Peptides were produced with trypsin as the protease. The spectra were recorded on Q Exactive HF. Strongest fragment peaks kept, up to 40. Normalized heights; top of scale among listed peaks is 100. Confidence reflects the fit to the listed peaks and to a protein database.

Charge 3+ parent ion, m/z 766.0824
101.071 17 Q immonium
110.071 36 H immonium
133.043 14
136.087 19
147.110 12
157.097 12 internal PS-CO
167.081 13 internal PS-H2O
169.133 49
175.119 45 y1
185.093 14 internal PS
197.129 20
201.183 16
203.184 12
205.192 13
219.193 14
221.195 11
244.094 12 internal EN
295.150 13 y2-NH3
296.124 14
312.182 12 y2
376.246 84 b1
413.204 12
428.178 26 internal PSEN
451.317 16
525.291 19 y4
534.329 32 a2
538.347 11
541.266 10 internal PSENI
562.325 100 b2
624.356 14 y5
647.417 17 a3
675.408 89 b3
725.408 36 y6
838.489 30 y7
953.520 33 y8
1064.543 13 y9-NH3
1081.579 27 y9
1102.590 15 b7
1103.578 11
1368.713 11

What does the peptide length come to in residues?
Number of residues: 17.

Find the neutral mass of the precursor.
First m/z − 1.00728, then × 3: 2295.225 Da.

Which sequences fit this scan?
- (+304.21)-AWIPSENIQDITVNVHR: 0.99

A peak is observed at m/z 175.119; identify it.
The ion at m/z 175.119 is y1, corresponding to the last residue (R), charge 1+.

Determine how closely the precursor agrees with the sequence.
theoretical_mz=766.0832; error=-1.1 ppm.